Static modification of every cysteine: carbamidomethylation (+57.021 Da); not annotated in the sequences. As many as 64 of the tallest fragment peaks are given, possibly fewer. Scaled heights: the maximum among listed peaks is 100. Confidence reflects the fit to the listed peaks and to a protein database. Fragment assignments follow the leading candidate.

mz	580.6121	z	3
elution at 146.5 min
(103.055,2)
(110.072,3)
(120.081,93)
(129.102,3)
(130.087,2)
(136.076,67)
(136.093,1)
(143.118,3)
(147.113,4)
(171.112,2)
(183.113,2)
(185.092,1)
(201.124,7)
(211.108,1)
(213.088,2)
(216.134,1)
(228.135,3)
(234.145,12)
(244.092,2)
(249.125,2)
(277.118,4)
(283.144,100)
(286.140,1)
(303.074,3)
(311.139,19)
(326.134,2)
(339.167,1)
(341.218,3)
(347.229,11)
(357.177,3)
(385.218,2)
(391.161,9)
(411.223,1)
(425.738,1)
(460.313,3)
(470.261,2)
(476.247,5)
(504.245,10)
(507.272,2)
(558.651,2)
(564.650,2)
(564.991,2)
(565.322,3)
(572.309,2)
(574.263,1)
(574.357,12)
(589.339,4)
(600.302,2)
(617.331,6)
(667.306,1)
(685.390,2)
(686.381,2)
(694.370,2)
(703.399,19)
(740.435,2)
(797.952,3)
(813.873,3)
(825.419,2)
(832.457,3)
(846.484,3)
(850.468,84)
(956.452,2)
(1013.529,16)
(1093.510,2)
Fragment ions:
immonium H 110.072
immonium F 120.081
y2-NH3++ 136.093
a2 143.118
b2 171.112
y6 694.370
y14++ 813.873
y7 825.419
y8 956.452
y9 1093.510
Match: IGSNFQHMMMFAGLR, probability 90%
PTMs: none; Formula: C76H118N22O19S3; Calculated mass: 1738.8106 Da; Precursor error: +2.2 ppm; Share of listed intensity explained: 20%; Bonds covered: 6 of 14; Source protein: Sodium/hydrogen exchanger 6 (SLC9A6, Q92581); Position in protein: 476-490; Protein's organism: Homo sapiens; Measured neutral mass: 1738.814 Da; Residues the ladder does not order: S3-Q6, M10-R15
Probable co-eluting peptide: FYFENLLSK (2+, m/z 580.80): y1 147.113, y2 234.145, b2 311.139, y3 347.229, y4 460.313, y5 574.357, y6 703.399, y7 850.468, y8 1013.529

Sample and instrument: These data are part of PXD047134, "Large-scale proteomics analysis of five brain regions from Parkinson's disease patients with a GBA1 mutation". Sample from Homo sapiens. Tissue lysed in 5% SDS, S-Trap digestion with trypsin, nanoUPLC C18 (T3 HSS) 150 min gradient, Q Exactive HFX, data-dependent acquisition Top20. The sample: material: brain tissue; clinical group: idiopathic Parkinson's disease. The protease here was trypsin. Fragmentation type: HCD.